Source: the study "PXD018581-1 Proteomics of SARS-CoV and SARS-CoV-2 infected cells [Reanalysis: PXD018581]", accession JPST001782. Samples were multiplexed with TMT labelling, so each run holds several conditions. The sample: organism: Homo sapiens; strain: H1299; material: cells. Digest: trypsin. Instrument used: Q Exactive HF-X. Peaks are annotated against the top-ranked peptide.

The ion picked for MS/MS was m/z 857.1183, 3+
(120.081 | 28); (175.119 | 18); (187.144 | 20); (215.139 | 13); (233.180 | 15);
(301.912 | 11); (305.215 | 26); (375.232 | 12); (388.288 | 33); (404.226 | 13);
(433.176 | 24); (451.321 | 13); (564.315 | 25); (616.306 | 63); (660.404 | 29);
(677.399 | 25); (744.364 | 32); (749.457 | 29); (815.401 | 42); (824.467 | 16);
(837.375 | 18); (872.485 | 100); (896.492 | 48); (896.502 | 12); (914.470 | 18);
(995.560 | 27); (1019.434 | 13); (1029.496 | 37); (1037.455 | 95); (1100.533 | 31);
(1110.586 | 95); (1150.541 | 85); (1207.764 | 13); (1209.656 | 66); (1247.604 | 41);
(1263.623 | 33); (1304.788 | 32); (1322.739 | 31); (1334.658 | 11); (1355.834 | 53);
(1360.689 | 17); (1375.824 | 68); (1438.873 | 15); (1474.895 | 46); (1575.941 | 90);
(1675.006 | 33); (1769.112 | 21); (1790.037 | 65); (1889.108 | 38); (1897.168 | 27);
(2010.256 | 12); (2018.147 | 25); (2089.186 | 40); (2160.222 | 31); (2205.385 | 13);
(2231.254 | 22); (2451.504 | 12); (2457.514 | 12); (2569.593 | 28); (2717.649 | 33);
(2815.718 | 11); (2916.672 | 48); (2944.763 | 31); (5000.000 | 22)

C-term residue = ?
Arginine, i.e. R.

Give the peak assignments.
175.12: y1
404.23: y3
616.31: y5
744.36: y6
815.40: y7
914.47: y8
1029.50: y9
1100.53: y10
1247.60: y11
1360.69: y12
749.46: b4
896.49: b5
995.56: b6
1110.59: b7
1209.66: b8
1322.74: b9
660.40: b3-18
433.18: internal AM(+15.99)VD
120.08: immonium F
305.22: tag ion

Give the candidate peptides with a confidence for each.
(+304.21)-M(+15.99)LIAM(+15.99)VDVIFADVAQPDQTR (very strong, 99%)

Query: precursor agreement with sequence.
Theory gives m/z 857.1157; the error is then +3.0 ppm.

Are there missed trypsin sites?
No missed cleavages.

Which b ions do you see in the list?
b4, b5, b6, b7, b8 and b9.

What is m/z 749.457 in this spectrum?
Identity of m/z 749.457: b4 - the first 4 residues (MLIA), charge 1+.